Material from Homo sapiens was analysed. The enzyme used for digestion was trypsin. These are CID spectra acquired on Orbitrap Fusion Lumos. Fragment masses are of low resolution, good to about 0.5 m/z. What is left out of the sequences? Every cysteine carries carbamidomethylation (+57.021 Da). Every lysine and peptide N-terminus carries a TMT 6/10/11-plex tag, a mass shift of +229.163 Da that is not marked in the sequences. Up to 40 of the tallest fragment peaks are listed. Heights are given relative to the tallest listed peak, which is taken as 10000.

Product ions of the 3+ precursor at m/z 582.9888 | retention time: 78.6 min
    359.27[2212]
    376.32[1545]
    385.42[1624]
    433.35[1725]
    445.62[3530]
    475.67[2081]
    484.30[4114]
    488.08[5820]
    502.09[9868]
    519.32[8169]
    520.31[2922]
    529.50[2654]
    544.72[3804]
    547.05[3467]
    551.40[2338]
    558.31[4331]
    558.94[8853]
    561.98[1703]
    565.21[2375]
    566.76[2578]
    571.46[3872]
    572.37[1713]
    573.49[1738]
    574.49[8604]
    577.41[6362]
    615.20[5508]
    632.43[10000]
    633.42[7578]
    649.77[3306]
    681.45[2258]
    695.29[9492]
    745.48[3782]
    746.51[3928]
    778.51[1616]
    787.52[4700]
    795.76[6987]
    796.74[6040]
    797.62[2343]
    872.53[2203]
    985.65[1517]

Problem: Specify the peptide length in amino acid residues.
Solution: A total of 13 residues.

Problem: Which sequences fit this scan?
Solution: REGPYGLIICPSR (0.99)

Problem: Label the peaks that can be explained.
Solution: y3+ 359.27, b6++ 445.62, b7++ 502.09, y4+ 519.32, y4+ M+1 520.31, b8++ 558.31, parent-H2O+++ 577.41, b9++ 615.20, y5+ 632.43, y12++ 681.45, b10++ 695.29, y6+ 745.48

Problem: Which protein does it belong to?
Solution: Probable ATP-dependent RNA helicase DDX41 (DDX41, Q9UJV9), residues 255 to 267.

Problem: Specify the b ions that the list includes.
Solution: b6, b7, b8, b9 and b10.

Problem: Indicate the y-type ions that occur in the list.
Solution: y3, y4, y5, y6 and y12.